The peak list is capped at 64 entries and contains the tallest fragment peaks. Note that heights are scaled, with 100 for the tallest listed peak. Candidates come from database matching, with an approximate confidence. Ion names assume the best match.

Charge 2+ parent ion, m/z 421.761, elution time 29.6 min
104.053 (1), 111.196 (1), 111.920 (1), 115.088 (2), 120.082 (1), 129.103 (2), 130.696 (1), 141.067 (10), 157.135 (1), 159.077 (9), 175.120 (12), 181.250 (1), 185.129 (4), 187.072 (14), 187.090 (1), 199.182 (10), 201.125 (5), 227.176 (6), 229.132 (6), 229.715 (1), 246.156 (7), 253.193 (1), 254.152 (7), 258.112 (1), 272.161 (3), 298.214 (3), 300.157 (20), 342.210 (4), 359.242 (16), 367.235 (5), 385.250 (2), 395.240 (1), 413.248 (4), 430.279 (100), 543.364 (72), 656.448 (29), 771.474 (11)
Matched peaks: y_4 at 430.279, y_5 at 543.364, y_6 at 656.448, b_3 at 300.157, y_3 at 359.242, b_2 at 187.072, y_1 at 175.120, y_7 at 771.474, int LL-CO at 199.182, a_2 at 159.077, y_2 at 246.156, int LL at 227.176, y_2-NH3 at 229.132, int LA at 185.129, parent-NH3++ at 413.248, int LLA at 298.214, a_3 at 272.161, int LA-CO at 157.135
Candidates, best first:
- ADLLALAR, probability 99%
Modifications: none; Molecular formula: C37H67N11O11; Calculated monoisotopic mass: 841.5022 Da; Matched intensity: 87%; Bond coverage: 7 of 7; Measured neutral mass: 841.507 Da

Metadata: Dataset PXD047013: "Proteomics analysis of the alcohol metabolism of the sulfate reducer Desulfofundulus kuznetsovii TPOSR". The biological source of the sample is Desulfofundulus sp. TPOSR. Sample details: strain: TPOSR (DSM 110707); genome: GCF_011393055.1; material: cells; treatment: lactate (20 mM) as electron donor; time: mid-exponential phase. The proteins were cleaved with trypsin. Which instrument and fragmentation? Orbitrap Exploris 480 and HCD.